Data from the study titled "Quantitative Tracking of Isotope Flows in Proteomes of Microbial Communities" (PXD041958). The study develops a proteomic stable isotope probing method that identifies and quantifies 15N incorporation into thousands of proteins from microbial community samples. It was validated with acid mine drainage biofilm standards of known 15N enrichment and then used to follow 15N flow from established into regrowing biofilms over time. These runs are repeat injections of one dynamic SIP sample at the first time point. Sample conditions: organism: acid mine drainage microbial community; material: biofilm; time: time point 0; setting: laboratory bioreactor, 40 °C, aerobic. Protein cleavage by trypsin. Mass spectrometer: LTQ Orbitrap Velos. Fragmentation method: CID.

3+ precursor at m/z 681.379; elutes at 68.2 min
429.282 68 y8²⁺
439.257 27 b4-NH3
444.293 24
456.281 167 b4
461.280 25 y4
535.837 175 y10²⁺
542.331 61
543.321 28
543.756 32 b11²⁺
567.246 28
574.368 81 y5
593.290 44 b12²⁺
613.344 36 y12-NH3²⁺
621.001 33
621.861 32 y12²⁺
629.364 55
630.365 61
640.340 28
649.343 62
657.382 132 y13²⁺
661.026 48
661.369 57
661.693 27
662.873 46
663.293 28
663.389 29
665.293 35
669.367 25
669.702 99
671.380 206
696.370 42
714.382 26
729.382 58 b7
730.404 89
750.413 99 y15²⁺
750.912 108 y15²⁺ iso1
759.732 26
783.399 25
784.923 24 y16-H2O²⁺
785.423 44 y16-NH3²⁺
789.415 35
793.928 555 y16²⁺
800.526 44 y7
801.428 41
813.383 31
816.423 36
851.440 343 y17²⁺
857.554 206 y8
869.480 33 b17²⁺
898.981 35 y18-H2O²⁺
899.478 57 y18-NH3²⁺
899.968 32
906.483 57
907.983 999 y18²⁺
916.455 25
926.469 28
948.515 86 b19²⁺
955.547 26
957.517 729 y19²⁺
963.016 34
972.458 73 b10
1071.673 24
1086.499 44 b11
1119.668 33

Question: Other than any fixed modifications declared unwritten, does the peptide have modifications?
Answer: Yes, as follows: deamidation on Q7.

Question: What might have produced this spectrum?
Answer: KVLDSGQ(+0.98)AGDNVGLLLRGTK
Reliability: very high, 98%

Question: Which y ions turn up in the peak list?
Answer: y4, y5, y7, y8, y10, y12, y13, y15, y16, y17, y18 and y19.